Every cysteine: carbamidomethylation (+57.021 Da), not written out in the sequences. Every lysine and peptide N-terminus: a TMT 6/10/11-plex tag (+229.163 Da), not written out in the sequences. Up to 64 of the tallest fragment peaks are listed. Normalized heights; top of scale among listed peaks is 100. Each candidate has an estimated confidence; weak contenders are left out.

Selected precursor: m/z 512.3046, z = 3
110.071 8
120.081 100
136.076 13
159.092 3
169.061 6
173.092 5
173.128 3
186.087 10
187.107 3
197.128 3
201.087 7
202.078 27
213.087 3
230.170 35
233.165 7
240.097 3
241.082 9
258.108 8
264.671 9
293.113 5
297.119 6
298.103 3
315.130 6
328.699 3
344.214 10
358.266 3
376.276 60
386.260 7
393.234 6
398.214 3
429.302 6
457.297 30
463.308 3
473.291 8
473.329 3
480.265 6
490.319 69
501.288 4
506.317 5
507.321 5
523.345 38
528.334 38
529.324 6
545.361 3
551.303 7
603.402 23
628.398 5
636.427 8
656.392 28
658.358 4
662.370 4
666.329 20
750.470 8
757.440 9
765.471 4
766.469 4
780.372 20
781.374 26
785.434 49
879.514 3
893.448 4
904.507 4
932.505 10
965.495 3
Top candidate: NIAQEFINK, 99%
Modified residues: only the fixed ones
Chemical formula: C64[13C]8H117N15[15N]2O19
Share of listed intensity explained: 60%
Cleavages seen: 8 of 8
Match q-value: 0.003
Measured neutral mass: 1533.892 Da
Residues whose order the peaks leave open: none
What each peak is: 120.081: immonium F; 490.319: y2; 376.276: y1; 785.434: b5; 528.334: b3; 230.170: whole tag; 457.297: b2; 656.392: b4; 603.402: y3; 344.214: b1; 932.505: b6; 757.440: a5; 750.470: y4; 258.108: int(QE); 473.291: y2-NH3; 429.302: a2; 628.398: a4; 904.507: a6; 240.097: int(QE-H2O); 358.266: y1-H2O; 879.514: y5

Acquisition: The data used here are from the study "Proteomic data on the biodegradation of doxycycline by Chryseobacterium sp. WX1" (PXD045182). This sample is of Chryseobacterium sp. P567 origin. Conditions of this sample: strain: WX1; material: cells; time: 24 h; medium: doxycycline degradation medium. Proteolysis was carried out with trypsin. Instrument: Orbitrap Exploris 480; fragmentation: HCD.